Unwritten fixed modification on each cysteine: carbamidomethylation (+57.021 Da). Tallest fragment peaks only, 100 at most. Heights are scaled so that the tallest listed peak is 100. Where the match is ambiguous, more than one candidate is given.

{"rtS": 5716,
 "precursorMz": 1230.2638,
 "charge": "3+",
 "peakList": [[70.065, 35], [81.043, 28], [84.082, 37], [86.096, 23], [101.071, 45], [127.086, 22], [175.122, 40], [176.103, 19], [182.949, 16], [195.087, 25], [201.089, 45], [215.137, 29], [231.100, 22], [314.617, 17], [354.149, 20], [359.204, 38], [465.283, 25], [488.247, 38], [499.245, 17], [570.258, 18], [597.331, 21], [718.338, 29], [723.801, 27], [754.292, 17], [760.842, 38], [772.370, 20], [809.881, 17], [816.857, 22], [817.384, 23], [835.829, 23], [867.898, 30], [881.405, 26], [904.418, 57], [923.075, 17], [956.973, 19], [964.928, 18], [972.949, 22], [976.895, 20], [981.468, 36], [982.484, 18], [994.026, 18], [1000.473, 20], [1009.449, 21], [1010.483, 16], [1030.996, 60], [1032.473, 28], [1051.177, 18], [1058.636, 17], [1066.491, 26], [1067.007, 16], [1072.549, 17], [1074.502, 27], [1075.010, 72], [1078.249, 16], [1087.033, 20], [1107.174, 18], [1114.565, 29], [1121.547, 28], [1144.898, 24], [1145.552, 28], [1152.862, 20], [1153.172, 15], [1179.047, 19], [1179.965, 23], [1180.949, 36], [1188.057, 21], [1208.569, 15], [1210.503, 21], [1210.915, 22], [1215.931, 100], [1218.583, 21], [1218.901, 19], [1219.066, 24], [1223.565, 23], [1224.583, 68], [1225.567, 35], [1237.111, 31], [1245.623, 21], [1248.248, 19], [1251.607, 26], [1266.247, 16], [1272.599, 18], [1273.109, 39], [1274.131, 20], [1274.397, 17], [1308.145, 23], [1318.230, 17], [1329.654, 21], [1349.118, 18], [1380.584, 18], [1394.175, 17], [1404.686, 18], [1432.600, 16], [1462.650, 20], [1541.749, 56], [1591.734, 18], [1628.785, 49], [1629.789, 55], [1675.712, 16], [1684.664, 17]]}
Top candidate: TLIHGEDDEHSLDGITGK[Carbamyl]VSPEAVLQWTEEPSR
Match confidence: 40%
Marked peaks: 70.07 immonium P, 86.10 immonium L/I, 101.07 immonium Q, 175.12 y1, 215.14 b2, 359.20 y3, 465.28 b4, 488.25 y4, 718.34 y6, 881.41 b8, 904.42 y7, 972.95 b18-NH3++, 981.47 b18++, 1031.00 b19++, 1032.47 y8, 1074.50 b20++, 1145.55 y9, 1179.05 b22-NH3++, 1224.58 precursor-NH3+++, 1272.60 b24++, 1273.11 b24++ M+1, 1404.69 y25++, 1462.65 b13, 1541.75 y13, 1628.79 y14, 1629.79 y14 M+1

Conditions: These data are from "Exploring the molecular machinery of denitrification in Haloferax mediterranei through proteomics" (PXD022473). The sample derives from Haloferax mediterranei ATCC 33500. Experimental condition: strain: R-4 (ATCC 33500); material: membrane fraction (detergent micelles); genotype: wild type; treatment: anaerobic with 50 mM nitrate (denitrifying); time: 6 days anaerobic incubation; medium: 20% salt water with 0.5% yeast extract; extract: Triton X-100 solubilised membrane proteins; method: reversed-phase peptide LC, positive ESI QTOF, Auto MS/MS. The sample was digested using trypsin. Fragmentation used: CID.